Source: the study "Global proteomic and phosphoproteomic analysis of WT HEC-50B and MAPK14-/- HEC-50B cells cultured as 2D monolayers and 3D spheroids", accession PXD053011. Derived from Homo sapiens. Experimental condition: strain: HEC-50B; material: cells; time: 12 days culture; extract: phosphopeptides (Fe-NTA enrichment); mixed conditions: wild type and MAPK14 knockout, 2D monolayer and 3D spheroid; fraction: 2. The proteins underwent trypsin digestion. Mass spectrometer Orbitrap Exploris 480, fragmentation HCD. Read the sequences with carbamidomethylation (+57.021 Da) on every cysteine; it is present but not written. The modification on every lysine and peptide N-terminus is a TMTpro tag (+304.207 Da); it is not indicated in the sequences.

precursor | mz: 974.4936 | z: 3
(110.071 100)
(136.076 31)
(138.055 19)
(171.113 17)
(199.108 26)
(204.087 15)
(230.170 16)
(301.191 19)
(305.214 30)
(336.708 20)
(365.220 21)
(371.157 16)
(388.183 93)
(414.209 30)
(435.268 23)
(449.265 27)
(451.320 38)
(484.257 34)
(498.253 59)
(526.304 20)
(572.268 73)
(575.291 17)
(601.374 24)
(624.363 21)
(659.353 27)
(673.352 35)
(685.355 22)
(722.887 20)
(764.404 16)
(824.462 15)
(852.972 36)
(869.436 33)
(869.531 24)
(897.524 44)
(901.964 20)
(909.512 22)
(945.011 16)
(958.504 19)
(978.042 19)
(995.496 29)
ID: RAS[Phospho]AGPAPGPVVTAEGLHPSLPSPTGN (confidence 90%)
Mass error: -6.1 ppm; Protein: TBC1 domain family member 10B (TBC1D10B, Q4KMP7); Taxon: Homo sapiens; Observed mass: 2920.459 Da; Order taken from the database: R1-G5, P6-A7, P8-G9, P10-V11, T13-G16, P19-S20, P22-S23, P24-N27
Marked peaks:
y4+: 388.18
y6+: 572.27
y7+: 685.36
y9+: 869.44
b5++: 414.21
b7+: 995.50
b7++: 498.25
b9++: 575.29
b11++: 673.35
b12++: 722.89
b16++: 901.96
b17++: 958.50
y4-NH3+: 371.16
b3-H3PO4+: 601.37
b3-H3PO4++: 301.19
b4-H3PO4++: 336.71
b5-H3PO4++: 365.22
b7-H3PO4+: 897.52
b7-H3PO4++: 449.27
b9-H3PO4++: 526.30
b11-H3PO4++: 624.36
b13-H2O++: 764.40
b15-H3PO4++: 824.46
b16-H3PO4++: 852.97
b17-H3PO4++: 909.51
b18-H3PO4++: 978.04
GL internal: 171.11
PT internal: 199.11
immonium H: 110.07
tag ion: 305.21